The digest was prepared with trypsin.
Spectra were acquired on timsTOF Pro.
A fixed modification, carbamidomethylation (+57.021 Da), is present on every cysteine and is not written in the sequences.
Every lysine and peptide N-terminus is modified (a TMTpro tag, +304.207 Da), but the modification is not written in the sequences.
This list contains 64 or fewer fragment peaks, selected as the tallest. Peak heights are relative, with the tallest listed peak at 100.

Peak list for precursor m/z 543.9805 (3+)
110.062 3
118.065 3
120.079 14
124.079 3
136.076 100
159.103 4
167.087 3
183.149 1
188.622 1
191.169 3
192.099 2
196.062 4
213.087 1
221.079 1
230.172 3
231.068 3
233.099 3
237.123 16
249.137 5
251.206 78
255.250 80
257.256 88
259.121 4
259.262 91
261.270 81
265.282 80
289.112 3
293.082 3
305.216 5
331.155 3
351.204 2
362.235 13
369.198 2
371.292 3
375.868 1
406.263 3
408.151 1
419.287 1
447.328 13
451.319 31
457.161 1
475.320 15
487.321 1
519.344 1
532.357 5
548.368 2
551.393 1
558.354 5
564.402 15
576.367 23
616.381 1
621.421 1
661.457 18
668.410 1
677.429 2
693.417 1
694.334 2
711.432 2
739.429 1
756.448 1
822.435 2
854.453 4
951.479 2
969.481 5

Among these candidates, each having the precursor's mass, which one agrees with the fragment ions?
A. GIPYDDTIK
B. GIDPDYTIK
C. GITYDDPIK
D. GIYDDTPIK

C fits best. b and y ions that find a matching peak: 4 for A, 4 for B, 9 for C and 6 for D.

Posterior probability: 0.99
Peak annotations:
136.076: Y immonium
451.319: y1
576.367: b3
661.457: y3
475.320: b2
564.402: y2
362.235: b1
447.328: a2
558.354: b3-H2O
969.481: b6
305.216: tag ion
854.453: b5
548.368: a3
711.432: a4
951.479: b6-H2O
739.429: b4